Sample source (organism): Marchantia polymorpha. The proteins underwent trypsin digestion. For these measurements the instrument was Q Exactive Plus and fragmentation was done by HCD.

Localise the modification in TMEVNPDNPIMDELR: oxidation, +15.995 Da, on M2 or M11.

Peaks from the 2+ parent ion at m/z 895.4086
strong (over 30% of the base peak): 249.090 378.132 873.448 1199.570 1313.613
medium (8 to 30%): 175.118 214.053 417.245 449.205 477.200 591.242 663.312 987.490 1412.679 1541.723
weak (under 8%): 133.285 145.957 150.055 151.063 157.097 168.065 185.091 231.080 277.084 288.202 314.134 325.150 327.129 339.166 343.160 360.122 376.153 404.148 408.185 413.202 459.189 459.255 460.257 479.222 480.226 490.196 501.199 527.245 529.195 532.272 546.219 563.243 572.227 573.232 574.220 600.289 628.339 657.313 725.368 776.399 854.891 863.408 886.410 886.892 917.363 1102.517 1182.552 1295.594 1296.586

Modification at M2 explains b3 at 378.132, y10 at 1199.570 and y11 at 1313.613; modification at M11 does not. So it is M2: TM(ox)EVNPDNPIMDELR.

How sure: very high
Matched peaks: y1 175.12; b2-CH4SO 185.09; b2-H2O 231.08; b2 249.09; int. M(ox)E 277.08; y2 288.20; b3-CH4SO 314.13; int. EVN-H2O 325.15; int. NPD 327.13; int. EVN 343.16; b3-H2O 360.12; int. M(ox)EV 376.15; b3 378.13; b4-CH4SO 413.20; y3 417.25; a4 449.21; b4-H2O 459.19; b4 477.20; int. M(ox)EVN 490.20; b5-CH4SO 527.25; y4 532.27; b5-H2O 573.23; b5-NH3 574.22; b5 591.24; y10^2+ 600.29; y11^2+ 657.31; y5 663.31; y6 776.40; p-CH4SO^2+ 863.41; y7 873.45; p-H2O^2+ 886.41; p-NH3^2+ 886.89; b8 917.36; y8 987.49; y9 1102.52; y10-NH3 1182.55; y10 1199.57; y11-H2O 1295.59; y11-NH3 1296.59; y11 1313.61; y12 1412.68; y13 1541.72